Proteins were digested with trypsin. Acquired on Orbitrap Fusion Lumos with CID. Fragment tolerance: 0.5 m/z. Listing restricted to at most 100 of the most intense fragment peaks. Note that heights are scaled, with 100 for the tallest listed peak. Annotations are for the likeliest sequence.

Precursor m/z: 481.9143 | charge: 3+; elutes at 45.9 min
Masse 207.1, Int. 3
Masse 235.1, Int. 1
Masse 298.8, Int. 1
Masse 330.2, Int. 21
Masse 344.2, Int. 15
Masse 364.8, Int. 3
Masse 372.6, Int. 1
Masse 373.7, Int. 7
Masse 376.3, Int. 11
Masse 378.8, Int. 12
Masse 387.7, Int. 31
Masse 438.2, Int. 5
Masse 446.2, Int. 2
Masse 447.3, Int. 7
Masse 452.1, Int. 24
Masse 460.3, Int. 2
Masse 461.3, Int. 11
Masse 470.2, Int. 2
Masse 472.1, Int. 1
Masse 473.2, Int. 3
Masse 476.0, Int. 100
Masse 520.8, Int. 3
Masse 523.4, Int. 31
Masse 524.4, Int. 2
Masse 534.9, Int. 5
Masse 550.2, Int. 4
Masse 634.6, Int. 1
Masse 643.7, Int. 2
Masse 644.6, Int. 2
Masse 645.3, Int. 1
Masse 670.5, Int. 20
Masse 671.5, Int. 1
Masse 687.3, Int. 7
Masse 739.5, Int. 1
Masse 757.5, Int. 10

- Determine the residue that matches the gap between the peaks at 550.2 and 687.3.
  Between the peaks lies a gap of 137.1, matching histidine (H), for which the residue mass is 137.1.

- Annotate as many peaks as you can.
  y(1) (376.3), y(2) (523.4), y(3) (670.5), y(4) (757.5), b(2) (550.2), b(3) (687.3), b(3) 2+ (344.2), b(4) 2+ (387.7), b(5) 2+ (461.3), b(6) 2+ (534.9), b(4)-H2O 2+ (378.8), b(5)-H2O 2+ (452.1), prec-H2O 3+ (476.0), y(2) isotope (524.4), y(3) isotope (671.5)

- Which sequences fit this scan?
  [TMT6plex]-C[Carbamidomethyl]C[Carbamidomethyl]HSFFK[TMT6plex] (prob. 0.99)

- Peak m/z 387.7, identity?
  m/z 387.7 is due to b(4) 2+, that is, the first 4 residues (CCHS), charge 2+.

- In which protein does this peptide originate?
  Pre-mRNA-splicing factor SLU7 (SLU7, O95391), residues 445 to 451.

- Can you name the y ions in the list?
  y1, y2, y3 and y4.